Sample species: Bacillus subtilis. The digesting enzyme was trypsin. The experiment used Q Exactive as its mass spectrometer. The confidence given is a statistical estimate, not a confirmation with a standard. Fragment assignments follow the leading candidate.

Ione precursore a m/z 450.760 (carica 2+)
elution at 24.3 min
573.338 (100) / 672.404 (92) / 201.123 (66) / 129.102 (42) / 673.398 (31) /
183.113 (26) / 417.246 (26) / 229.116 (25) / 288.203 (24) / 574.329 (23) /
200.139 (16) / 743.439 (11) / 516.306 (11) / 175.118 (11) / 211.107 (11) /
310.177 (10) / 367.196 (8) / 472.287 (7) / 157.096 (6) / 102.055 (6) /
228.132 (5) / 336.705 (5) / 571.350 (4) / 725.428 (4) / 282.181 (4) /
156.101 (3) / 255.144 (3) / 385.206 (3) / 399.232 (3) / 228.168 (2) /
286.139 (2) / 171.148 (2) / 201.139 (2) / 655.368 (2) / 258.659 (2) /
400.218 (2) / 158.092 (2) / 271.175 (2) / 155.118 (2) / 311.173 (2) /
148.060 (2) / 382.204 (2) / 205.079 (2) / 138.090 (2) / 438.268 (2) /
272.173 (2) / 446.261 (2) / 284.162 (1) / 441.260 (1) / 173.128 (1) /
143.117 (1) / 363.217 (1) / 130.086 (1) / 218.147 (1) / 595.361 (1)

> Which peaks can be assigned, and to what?
y(1) at 175.118 | y(2) at 288.203 | y(3) at 417.246 | y(4) at 516.306 | y(4)^2 at 258.659 | y(5) at 573.338 | y(6) at 672.404 | y(6)^2 at 336.705 | b(2) at 229.116 | b(4) at 385.206 | y(1)-17 at 158.092 | y(2)-17 at 271.175 | y(3)-18 at 399.232 | y(3)-17 at 400.218 | y(6)-17 at 655.368 | b(2)-18 at 211.107 | b(3)-18 at 310.177 | b(4)-18 at 367.196 | a(1) at 102.055 | a(2) at 201.123 | int(VG-28) at 129.102 | int(VG) at 157.096 | int(GVE) at 286.139

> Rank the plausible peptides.
1. EVVGVEIR (prob. 99%)

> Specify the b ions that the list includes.
b2 and b4.

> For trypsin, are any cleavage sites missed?
The peptide contains none.

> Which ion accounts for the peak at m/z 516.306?
The m/z 516.306 peak is y(4), meaning the last 4 residues (VEIR), charge 1+.